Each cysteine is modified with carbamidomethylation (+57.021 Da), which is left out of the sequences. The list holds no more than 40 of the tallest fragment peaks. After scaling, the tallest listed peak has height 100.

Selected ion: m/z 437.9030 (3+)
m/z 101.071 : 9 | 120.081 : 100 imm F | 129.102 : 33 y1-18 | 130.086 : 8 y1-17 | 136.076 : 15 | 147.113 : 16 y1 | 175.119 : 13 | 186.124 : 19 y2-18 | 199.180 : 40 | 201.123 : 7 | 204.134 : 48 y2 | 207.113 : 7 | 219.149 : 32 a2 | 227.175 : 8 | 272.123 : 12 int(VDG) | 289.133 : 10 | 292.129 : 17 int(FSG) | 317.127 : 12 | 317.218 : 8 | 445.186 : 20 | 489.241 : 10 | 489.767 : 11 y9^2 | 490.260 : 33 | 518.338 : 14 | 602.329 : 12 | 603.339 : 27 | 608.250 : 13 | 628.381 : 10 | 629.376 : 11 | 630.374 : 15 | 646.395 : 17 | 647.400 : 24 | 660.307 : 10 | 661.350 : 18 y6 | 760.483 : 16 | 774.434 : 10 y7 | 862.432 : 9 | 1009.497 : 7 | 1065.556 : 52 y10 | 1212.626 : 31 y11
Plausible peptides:
  VFSGFIKDVDGK | 99%
Mods: none | Chemical formula: C61H94N14O18 | Monoisotopic mass: 1310.6871 Da | Bonds covered: 7 of 11 | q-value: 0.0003 | Protein: Actin-related protein 2/3 complex subunit (NEMVEDRAFT_v1g236117, A7SZA7) | Location: 171-182 | Order not fixed by the main ion series: G4-F5, K7-D10

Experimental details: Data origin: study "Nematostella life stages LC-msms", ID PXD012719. The analysed material came from Nematostella vectensis. Protease for the digest: trypsin. For these measurements the instrument was Q Exactive. Charge deconvolution was applied to those fragments whose charge was readable.